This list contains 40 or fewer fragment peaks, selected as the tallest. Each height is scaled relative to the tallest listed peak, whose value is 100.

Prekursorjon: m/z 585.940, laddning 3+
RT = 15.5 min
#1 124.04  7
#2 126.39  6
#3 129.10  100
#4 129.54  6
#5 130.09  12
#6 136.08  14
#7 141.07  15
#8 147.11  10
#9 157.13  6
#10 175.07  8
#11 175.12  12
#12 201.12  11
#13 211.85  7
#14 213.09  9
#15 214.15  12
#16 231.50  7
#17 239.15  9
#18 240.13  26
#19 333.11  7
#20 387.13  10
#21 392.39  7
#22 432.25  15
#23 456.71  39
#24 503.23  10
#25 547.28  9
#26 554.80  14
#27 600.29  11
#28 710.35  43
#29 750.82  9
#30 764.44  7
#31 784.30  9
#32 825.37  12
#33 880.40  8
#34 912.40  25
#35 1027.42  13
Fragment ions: 147.11: y1 | 432.25: y3 | 547.28: y4 | 710.35: y5 | 825.37: y6 | 912.40: y7 | 456.71: y7^2 | 1027.42: y8 | 129.10: y1-18 | 130.09: y1-17 | 239.15: b2-18 | 240.13: b2-17 | 136.08: immonium Y
Sequence: KQIEETDSDYDREK
Confidence in the match: 0.99
Also possible: none in contention
PTMs: none
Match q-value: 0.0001

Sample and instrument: Sampled organism(s): Moorella thermoacetica ATCC 39073. Recorded for this sample: strain: ATCC 39073; material: spores; treatment: sporulation at 55 °C; medium: meat liver agar; extract: total spore protein extract. Digestion enzyme: trypsin. Instrument: Exactive Plus (fragmentation by HCD).